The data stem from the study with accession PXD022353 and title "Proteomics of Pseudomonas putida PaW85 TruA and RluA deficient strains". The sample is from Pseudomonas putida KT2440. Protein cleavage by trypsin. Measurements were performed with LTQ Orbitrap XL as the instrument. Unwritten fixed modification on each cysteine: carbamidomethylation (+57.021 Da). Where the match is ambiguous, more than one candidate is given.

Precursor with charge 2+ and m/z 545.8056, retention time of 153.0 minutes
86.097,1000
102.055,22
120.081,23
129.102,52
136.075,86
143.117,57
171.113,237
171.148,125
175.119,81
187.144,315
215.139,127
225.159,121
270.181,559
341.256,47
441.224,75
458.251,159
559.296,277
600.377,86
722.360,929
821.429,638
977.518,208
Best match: LGVVYTPWR
Certainty: 0.99
Competing matches: none
Mods: none; Monoisotopic mass: 1089.5971 Da; Error: -0.4 ppm; Matched intensity: 82%; Cleavages seen: 7 of 8; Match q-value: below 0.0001; Measured neutral mass: 1089.597 Da; Stretches of unproven order: P7-W8
What each peak is: L/I immonium = 86.097 | Y immonium = 136.075 | a2 = 143.117 | b2 = 171.113 | y1 = 175.119 | b3 = 270.181 | y3-NH3 = 441.224 | y3 = 458.251 | y4 = 559.296 | y5 = 722.360 | y6 = 821.429 | y8 = 977.518